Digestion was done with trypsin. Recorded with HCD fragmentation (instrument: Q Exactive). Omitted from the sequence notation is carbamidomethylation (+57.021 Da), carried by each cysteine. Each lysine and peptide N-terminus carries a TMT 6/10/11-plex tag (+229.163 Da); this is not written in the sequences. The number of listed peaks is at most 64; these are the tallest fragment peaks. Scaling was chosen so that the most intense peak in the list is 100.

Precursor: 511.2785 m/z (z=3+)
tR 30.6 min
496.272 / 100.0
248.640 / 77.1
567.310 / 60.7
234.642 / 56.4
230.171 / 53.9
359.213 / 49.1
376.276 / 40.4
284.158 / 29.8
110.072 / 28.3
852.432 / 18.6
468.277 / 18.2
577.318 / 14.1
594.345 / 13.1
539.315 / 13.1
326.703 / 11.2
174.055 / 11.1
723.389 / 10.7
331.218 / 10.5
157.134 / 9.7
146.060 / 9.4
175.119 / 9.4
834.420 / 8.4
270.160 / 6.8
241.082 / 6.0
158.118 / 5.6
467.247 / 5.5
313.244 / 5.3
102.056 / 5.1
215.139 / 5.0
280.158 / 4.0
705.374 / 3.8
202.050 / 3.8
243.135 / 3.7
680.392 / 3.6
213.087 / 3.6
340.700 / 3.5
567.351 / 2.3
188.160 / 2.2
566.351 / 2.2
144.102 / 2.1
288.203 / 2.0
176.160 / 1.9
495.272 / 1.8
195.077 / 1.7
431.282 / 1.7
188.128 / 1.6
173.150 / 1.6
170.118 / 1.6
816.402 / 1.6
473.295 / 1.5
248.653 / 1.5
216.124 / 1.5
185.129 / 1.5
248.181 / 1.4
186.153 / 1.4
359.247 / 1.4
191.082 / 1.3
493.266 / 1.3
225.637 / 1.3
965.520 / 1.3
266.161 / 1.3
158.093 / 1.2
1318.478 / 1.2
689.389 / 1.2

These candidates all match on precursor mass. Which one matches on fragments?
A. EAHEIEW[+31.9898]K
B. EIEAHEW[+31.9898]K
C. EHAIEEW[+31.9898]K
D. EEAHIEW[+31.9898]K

C, i.e. EHAIEEW[+31.9898]K. b and y ions matched in the spectrum: 7 for A, 4 for B, 12 for C and 4 for D.

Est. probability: 0.90
Fragment ions: 102.06: immonium E, 110.07: immonium H, 157.13: int AI-CO, 185.13: int AI, 215.14: int IE-CO, 230.17: tag ion, 243.14: int IE, 248.64: b2++, 284.16: b3++, 331.22: a1+, 340.70: b4++, 359.21: b1+, 359.25: y1-NH3+, 376.28: y1+, 468.28: a2+, 496.27: b2+, 539.32: a3+, 567.31: b3+, 577.32: y2-NH3+, 594.35: y2+, 680.39: b4+, 705.37: y3-H2O+, 723.39: y3+, 834.42: y4-H2O+, 852.43: y4+, 965.52: y5+